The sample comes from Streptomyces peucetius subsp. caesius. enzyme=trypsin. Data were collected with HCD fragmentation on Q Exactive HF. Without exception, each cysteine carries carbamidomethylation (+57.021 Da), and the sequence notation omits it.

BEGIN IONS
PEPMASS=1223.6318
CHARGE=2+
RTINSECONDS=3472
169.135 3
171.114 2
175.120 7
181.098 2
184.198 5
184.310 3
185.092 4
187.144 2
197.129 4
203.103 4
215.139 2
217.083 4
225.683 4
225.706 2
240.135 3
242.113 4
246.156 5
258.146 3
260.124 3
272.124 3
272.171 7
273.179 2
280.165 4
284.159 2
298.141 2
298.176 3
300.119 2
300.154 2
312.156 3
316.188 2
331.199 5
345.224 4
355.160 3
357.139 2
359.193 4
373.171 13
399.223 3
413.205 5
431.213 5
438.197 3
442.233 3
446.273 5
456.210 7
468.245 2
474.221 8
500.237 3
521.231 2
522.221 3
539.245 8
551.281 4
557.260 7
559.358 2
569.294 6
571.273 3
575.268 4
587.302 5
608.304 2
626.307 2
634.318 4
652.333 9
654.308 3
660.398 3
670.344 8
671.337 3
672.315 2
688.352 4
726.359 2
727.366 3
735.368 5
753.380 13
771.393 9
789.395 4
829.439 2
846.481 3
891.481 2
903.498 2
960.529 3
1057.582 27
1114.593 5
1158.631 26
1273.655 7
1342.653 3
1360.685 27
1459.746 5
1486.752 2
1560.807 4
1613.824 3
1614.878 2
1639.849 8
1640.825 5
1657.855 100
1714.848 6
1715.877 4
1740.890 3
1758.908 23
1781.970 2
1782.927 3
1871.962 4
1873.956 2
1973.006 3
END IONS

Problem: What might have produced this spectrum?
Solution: TTGVDTLTPTVSDTPGGWTLTVAR
Assignment confidence: high, 99%
Alternative assignments: none close

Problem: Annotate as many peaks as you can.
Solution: internal VA 171.11, y_1 175.12, b_2-H2O 185.09, internal TL-CO 187.14, internal TL-H2O 197.13, b_2 203.10, internal TL 215.14, internal DT 217.08, internal TGV-H2O 240.14, b_3-H2O 242.11, y_2 246.16, internal TGV 258.15, b_3 260.12, internal GVD 272.12, internal PTV-H2O 280.17, internal PTV 298.18, internal TPT 300.15, internal TLT 316.19, a_4 331.20, y_3 345.22, b_4 359.19, internal TGVD 373.17, internal TPTV 399.22, internal DTLT 431.21, y_4 446.27, b_5-H2O 456.21, b_5 474.22, internal PTVSD 500.24, b_6-H2O 557.26, y_5 559.36, b_6 575.27, y_6 660.40, b_7-H2O 670.34, b_7 688.35, b_8-H2O 771.39, b_8 789.40, y_16++ 829.44, y_7 846.48, y_8 903.50, y_9 960.53, y_10 1057.58, y_11 1158.63, y_12 1273.66, y_13-H2O 1342.65, y_13 1360.69, y_14 1459.75, b_15 1486.75, y_15 1560.81, y_16-H2O 1639.85, y_16-NH3 1640.83, y_16 1657.86, y_17-H2O 1740.89, y_17 1758.91, y_18 1871.96, y_19 1973.01

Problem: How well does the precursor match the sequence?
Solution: Against the calculated m/z of 1223.6266, the error is +4.2 ppm.